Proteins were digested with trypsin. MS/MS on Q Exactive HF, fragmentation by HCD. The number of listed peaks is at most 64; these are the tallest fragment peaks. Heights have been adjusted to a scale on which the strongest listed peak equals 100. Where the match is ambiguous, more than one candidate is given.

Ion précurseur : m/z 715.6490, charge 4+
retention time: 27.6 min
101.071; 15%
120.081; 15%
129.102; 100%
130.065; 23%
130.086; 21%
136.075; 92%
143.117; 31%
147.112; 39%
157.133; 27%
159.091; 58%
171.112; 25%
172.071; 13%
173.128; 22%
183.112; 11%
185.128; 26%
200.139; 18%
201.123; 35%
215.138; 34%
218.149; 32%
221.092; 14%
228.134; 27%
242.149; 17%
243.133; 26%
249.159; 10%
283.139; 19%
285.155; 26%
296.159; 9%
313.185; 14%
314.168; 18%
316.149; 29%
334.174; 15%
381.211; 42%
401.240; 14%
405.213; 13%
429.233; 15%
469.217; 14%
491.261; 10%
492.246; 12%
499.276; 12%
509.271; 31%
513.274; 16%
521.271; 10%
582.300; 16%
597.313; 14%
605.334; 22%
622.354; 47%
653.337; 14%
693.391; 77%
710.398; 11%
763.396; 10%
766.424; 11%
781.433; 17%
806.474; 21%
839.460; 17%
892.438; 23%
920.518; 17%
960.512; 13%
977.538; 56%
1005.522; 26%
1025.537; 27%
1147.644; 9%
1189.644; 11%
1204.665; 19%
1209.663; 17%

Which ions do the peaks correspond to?
- imm(Q), 101.071
- y1-H2O, 129.102
- y1-NH3, 130.086
- imm(Y), 136.075
- GL-CO internal, 143.117
- y1, 147.112
- IA-CO internal, 157.133
- imm(W), 159.091
- GL internal, 171.112
- GN internal, 172.071
- a2, 173.128
- b2-H2O, 183.112
- IA internal, 185.128
- y2-H2O, 200.139
- b2, 201.123
- y2, 218.149
- YG internal, 221.092
- NL internal, 228.134
- LQ internal, 242.149
- PGQ internal, 283.139
- LGN internal, 285.155
- ALQ internal, 313.185
- b3, 316.149
- IYG internal, 334.174
- y3, 381.211
- a4, 401.240
- LQY internal, 405.213
- b4, 429.233
- PGQW internal, 469.217
- y4-H2O, 491.261
- y4-NH3, 492.246
- y4, 509.271
- b9(2+), 513.274
- PGQWI internal, 582.300
- b11(2+), 605.334
- y5, 622.354
- PGQWIA internal, 653.337
- y6, 693.391
- y7, 806.474
- b8, 839.460
- y8, 920.518
- y9-NH3, 960.512
- y9, 977.538
- b9, 1025.537
- y11, 1147.644
- y12, 1204.665
- b11, 1209.663

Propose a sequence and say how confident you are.
ISDIKPGQWIAIYGLGGLGNLALQYAK, probability 0.99

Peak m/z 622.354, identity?
The peak at m/z 622.354 comes from y5, that is, the last 5 residues (LQYAK), charge 1+.

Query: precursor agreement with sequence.
Theoretical m/z = 715.6496, thus error = -0.9 ppm.